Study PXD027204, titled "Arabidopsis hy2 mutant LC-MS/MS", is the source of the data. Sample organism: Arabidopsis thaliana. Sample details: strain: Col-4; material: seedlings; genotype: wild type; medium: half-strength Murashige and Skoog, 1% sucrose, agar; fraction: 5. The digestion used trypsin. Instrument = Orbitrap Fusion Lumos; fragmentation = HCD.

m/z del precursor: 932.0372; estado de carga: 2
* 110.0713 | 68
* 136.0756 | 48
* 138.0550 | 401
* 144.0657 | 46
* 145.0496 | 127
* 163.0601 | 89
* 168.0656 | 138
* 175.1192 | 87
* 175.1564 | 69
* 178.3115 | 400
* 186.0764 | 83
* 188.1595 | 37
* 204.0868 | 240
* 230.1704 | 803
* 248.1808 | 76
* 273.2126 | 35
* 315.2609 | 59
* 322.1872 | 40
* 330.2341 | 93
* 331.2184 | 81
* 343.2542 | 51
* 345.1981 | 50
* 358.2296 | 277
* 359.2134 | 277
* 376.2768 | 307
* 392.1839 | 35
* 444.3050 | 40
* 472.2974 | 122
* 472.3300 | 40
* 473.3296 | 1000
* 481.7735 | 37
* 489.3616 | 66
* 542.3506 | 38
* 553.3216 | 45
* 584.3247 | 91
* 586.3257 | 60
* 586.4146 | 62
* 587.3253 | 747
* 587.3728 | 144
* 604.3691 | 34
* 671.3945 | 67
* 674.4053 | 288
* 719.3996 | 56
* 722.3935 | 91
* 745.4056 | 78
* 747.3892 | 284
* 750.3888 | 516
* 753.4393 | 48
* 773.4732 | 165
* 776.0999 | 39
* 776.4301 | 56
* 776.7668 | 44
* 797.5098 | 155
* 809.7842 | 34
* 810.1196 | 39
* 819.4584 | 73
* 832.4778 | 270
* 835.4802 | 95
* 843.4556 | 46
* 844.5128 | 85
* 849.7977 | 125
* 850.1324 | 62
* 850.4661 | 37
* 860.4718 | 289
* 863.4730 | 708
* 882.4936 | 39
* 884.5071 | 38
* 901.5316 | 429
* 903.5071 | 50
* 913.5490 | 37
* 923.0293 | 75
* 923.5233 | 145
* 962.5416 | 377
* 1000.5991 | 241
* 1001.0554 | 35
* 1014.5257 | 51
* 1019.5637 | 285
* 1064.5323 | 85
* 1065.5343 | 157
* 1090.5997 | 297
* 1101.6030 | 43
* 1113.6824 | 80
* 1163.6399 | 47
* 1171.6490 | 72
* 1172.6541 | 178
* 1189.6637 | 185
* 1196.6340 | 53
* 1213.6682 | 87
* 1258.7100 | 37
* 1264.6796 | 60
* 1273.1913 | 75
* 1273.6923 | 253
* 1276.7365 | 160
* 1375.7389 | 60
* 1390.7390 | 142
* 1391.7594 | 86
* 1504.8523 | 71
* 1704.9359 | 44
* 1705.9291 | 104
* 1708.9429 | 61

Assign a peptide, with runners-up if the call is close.
1. [+229.1629]-ELDYLVGAVSNPK[+229.1629]	99%

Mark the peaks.
mz,ion
376.28,y1
473.33,y2
587.37,y3
674.41,y4
773.47,y5
844.51,y6
901.53,y7
1000.60,y8
1113.68,y9
1504.85,y12
359.21,b1
472.30,b2
587.33,b3
750.39,b4
863.47,b5
962.54,b6
1019.56,b7
1090.60,b8
1189.66,b9
1390.74,b11
884.51,y7-17
1171.65,b9-18
331.22,a1
444.31,a2
722.39,a4
835.48,a5
923.03,precursor-18^2+
923.52,precursor-17^2+
392.18,internal LDY
136.08,imm. Y
230.17,whole tag

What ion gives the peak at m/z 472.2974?
At m/z 472.2974 the ion is b2, which denotes the first 2 residues (EL), charge 1+.

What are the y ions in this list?
y1, y2, y3, y4, y5, y6, y7, y8, y9 and y12.

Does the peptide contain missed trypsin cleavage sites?
There are none.

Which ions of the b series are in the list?
b1, b2, b3, b4, b5, b6, b7, b8, b9 and b11.